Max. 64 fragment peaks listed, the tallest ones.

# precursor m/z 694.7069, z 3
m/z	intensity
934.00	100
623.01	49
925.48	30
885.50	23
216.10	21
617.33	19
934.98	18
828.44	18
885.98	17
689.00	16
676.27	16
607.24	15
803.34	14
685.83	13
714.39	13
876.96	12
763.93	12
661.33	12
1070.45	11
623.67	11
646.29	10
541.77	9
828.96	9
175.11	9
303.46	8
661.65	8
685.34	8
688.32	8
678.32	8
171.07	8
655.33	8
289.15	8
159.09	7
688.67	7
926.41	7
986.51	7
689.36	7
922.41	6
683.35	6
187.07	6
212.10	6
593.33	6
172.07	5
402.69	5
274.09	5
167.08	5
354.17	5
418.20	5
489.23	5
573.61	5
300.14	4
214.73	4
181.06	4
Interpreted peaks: 593.33: y9(2+); 714.39: y11(2+) +LE; 763.93: y12(2+) +V; 828.44: y13(2+) +E; 885.50: y14(2+) +N; 934.00: y15(2+) +P; 623.01: y15(3+); 216.10: b2 +TN; 655.33: b6; 876.96: y14-NH3(2+); 925.48: y15-NH3(2+); 688.67: parent-H2O(3+); 689.00: parent-NH3(3+)
Candidate: TNPNEVLEKRNKIREQN
Conf.: high
Elemental formula: C86H148N30O30 | Precursor mass error: +0.5 ppm | Explained intensity: 48% | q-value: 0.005 | Species: Homo sapiens | Neutral mass: 2081.099 Da | Residues whose order the peaks leave open: T1-N2, L7-E8, K9-N17

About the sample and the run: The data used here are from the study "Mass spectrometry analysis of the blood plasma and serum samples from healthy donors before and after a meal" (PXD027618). The biological material was derived from Homo sapiens. Healthy donors gave serum before a meal and 3, 5, 7 and 9 h after a meal to follow how microbiota-derived (non-human) peptides in the bloodstream change over time after food intake. Serum peptidomes were searched against a combined human and human-microbiota protein database. Experimental condition: material: blood serum; clinical group: healthy; extract: endogenous peptides (below 10 kDa ultrafiltrate, C18 desalted). A protease was not used on the sample before the peptides were measured. Spectrometer: Q Exactive HF.